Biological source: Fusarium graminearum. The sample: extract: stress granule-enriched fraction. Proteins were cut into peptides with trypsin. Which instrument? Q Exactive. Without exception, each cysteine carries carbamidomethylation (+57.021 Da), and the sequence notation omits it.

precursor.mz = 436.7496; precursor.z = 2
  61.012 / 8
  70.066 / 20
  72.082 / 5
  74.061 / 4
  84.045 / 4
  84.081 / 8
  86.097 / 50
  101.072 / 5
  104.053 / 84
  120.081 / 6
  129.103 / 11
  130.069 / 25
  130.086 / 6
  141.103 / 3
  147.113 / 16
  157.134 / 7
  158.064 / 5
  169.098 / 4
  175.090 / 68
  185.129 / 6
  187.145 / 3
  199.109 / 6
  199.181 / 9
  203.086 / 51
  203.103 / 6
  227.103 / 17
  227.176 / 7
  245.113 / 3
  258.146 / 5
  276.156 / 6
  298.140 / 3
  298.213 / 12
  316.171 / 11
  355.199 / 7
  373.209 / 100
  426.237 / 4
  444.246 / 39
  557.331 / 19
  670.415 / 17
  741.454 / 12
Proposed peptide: MALLAPEK [99%]
Elemental formula: C39H69N9O11S; Calculated mass: 871.4837 Da; Mass error: +1.1 ppm; Taxon: Gibberella zeae; Stretches of unproven order: none
Fragment matches: y3 = 373.209, imm(M) = 104.053, a2 = 175.090, b2 = 203.086, imm(L/I) = 86.097, y4 = 444.246, imm(P) = 70.066, y5 = 557.331, y6 = 670.415, PE internal = 227.103, y1 = 147.113, y7 = 741.454, ALL internal = 298.213, y1-H2O = 129.103, b3 = 316.171, LL-CO internal = 199.181, imm(K-NH3) = 84.081, AL-CO internal = 157.134, LL internal = 227.176, y3-H2O = 355.199, y1-NH3 = 130.086, PE-CO internal = 199.109, y2 = 276.156, AL internal = 185.129, y2-H2O = 258.146, AP internal = 169.098, y4-H2O = 426.237, imm(E-H2O) = 84.045, APE internal = 298.140, AP-CO internal = 141.103